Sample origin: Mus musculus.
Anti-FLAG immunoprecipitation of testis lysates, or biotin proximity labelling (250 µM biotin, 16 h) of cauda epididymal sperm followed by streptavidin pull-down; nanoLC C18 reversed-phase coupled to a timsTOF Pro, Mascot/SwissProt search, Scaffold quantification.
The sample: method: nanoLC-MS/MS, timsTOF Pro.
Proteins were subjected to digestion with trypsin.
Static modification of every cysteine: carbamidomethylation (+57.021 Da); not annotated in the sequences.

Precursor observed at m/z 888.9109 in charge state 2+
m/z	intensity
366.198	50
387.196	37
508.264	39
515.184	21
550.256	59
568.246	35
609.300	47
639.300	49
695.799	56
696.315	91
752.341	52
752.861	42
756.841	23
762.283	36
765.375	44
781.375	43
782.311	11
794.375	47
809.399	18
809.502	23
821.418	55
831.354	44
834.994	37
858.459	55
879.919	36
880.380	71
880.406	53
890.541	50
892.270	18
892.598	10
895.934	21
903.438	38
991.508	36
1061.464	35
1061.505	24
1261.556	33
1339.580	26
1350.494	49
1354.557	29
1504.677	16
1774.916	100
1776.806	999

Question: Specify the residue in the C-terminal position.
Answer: That is lysine (K).

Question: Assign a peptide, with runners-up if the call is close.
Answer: CILEEADHLQEEYK, 99%

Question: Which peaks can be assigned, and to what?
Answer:
y4	568.246
y5 +Q	696.315
y6 +L	809.399
y8 +DH	1061.505
y10 +EA	1261.556
y11²⁺ +E	695.799
y12²⁺ +L	752.341
b3 +CIL	387.196
b7	831.354
y4-H2O	550.256
prec-H2O²⁺	879.919
prec-NH3²⁺	880.406
prec	1776.806

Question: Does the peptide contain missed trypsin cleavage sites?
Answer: It has none.

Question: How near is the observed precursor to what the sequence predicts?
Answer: Theoretical m/z = 888.9091, thus error = +2.0 ppm.

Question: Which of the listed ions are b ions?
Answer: b3 and b7.

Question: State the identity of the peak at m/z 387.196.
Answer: Peak at m/z 387.196, assigned b3: the first 3 residues (CIL), charge 1+.